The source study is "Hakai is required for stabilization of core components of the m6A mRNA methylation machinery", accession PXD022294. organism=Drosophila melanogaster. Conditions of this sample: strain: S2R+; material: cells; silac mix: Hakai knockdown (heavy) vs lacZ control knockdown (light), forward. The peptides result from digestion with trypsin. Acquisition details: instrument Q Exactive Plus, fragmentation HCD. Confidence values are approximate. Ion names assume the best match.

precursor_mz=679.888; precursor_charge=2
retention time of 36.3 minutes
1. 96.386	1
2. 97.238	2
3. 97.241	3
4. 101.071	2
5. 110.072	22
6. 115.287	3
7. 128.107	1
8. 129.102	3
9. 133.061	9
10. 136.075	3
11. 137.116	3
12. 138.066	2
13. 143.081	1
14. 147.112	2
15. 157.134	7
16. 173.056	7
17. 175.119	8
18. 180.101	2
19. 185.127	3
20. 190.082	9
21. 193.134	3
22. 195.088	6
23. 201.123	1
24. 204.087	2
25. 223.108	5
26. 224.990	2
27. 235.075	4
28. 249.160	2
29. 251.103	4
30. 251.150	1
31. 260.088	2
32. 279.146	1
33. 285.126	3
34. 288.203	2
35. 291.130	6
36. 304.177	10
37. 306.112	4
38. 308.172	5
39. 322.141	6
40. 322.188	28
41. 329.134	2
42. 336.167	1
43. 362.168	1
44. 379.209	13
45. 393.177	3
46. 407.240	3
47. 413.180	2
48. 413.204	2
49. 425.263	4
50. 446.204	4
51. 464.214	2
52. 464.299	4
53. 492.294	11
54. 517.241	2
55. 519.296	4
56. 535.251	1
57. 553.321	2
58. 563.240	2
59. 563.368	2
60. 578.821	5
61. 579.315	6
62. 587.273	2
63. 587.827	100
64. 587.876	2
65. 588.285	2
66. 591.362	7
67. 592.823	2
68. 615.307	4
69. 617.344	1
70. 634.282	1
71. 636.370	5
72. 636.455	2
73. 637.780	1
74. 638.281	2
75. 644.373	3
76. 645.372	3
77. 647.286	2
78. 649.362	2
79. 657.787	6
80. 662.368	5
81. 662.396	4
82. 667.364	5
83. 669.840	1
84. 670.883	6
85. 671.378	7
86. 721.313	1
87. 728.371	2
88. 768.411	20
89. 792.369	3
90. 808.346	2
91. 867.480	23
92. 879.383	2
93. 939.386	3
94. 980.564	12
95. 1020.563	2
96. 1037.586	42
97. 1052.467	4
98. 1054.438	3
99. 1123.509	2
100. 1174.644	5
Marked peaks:
  175.119 y1
  288.203 y2
  425.263 y3
  553.321 y4
  667.364 y5
  768.411 y6
  867.480 y7
  980.564 y8
  1037.586 y9
  519.296 y9^2
  1174.644 y10
  587.827 y10^2
  644.373 y11^2
  185.127 b2
  322.188 b3
  379.209 b4
  492.294 b5
  591.362 b6
  1020.563 y9-NH3
  578.821 y10-H2O^2
  579.315 y10-NH3^2
  304.177 b3-H2O
  157.134 a2
  464.299 a5
  563.368 a6
  670.883 parent-H2O^2
  671.378 parent-NH3^2
  195.088 int. HG
  201.123 int. VT
  251.150 int. IH
  308.172 int. IHG
  407.240 int. HGLV
  101.071 immonium Q
  110.072 immonium H
Best match: AIHGLVTNQHLR (confidence 99%)
Modified residues: none
Share of listed intensity explained: 67%
Cleavages seen: 11 of 11
Observed mass: 1357.761 Da